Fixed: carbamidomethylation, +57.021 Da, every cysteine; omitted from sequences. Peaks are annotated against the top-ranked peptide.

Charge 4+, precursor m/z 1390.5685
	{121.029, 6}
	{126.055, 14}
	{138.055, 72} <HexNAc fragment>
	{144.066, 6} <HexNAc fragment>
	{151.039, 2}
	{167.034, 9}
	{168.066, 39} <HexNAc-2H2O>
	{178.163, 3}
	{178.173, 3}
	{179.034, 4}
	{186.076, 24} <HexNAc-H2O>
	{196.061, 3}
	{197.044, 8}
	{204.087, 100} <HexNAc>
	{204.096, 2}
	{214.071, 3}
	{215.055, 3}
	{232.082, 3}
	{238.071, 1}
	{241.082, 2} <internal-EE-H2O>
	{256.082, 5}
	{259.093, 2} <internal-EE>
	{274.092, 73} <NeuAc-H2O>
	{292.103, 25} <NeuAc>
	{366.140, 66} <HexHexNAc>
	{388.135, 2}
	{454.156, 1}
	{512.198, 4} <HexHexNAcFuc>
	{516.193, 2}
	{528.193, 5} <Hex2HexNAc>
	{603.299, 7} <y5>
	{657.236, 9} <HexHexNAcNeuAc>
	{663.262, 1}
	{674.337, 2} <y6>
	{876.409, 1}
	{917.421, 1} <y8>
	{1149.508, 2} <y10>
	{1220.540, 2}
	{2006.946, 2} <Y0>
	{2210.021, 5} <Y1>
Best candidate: AVISMLNETMNEAPEETK, glycosylated (about 3551 Da of glycan, composition uncertain), taking the precursor as the M+1 isotope peak
Probability correct: 90%
Measured neutral mass: 5558.245 Da

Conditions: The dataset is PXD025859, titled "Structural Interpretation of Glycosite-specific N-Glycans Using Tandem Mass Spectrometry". Experimental condition: organism: Mus musculus; material: brain; treatment: untreated; extract: C18 desalting, MAX then HILIC glycopeptide enrichment. The protein sample was treated with trypsin for digestion. Instrument: Orbitrap Fusion Lumos; fragmentation: HCD.